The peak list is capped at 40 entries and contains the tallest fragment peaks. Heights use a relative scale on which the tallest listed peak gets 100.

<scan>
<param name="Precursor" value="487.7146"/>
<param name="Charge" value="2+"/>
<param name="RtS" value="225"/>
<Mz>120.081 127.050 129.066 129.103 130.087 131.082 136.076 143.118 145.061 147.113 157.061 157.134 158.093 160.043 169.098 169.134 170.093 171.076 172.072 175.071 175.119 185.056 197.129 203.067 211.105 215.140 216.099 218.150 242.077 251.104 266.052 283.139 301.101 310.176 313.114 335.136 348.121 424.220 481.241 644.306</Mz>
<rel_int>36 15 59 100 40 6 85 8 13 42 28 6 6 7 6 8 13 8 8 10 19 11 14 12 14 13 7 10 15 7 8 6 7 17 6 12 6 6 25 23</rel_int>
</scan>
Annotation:
147.113,y1 +K
310.176,y2 +Y
424.220,y3 +N
481.241,y4 +G
644.306,y5 +Y
129.066,b2 +AG
216.099,b3 +S
129.103,y1-H2O
130.087,y1-NH3
313.114,b4-H2O
127.050,internal-GS-H2O
145.061,internal-GS
172.072,internal-GN
175.071,internal-SD-CO
185.056,internal-SD-H2O
203.067,internal-SD
335.136,internal-YGN
136.076,imm Y
Peptide matches:
  AGSDYGNYK [high]
Modified residues: none; Chemical formula: C42H59N11O16; Calculated mass: 973.4141 Da; Precursor mass error: +0.5 ppm; Share of listed intensity explained: 66%; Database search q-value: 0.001; Precursor neutral mass: 973.415 Da

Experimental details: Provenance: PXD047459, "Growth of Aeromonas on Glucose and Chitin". Species in the dataset: Aeromonas bestiarum and Aeromonas rivuli. Experimental condition: strain: DSM 13956; material: culture supernatant (secretome); medium: M9 minimal medium with amorphous chitin 0.5 g/L. Protease used: trypsin. Fragmentation was carried out by HCD, with Q Exactive HF as the instrument.